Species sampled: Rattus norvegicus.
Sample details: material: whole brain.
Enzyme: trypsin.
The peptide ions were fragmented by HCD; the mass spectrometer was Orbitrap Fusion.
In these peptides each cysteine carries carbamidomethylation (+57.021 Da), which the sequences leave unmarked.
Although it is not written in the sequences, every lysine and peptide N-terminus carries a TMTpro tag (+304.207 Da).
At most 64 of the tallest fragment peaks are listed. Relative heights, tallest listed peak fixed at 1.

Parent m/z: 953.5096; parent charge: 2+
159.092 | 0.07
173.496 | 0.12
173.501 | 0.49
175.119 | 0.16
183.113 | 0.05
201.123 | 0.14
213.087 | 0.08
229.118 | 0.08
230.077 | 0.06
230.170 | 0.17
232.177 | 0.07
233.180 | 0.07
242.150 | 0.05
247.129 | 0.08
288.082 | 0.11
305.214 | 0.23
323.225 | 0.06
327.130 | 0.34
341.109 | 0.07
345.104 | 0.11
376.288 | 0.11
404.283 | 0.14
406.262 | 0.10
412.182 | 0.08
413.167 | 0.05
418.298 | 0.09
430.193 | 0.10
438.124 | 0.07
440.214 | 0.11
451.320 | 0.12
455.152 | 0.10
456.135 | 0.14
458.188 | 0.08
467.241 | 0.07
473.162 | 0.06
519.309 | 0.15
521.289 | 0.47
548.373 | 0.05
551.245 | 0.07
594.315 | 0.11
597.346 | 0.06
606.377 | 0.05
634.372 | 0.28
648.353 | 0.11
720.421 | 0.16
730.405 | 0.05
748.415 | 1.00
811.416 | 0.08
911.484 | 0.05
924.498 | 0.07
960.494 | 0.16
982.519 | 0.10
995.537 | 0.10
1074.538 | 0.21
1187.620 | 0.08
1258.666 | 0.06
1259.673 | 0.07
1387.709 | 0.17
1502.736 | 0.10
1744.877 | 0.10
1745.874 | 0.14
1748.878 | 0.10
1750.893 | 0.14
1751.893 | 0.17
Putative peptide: VDEYLAWQHTALR (confidence 99%)
PTMs: only the fixed ones | Chemical formula: C81[13C]7H133N21[15N]2O24 | Precursor mass error: -1.2 ppm | Observed mass: 1905.005 Da
Marked peaks:
immonium W	159.092
y1	175.119
cleaved tag	305.214
a1	376.288
b1	404.283
b2	519.309
y5	597.346
b3	648.353
b4	811.416
y7	911.484
b5	924.498
y8	982.519
b6	995.537
y10	1258.666
y10 M+1	1259.673
y11	1387.709
y12	1502.736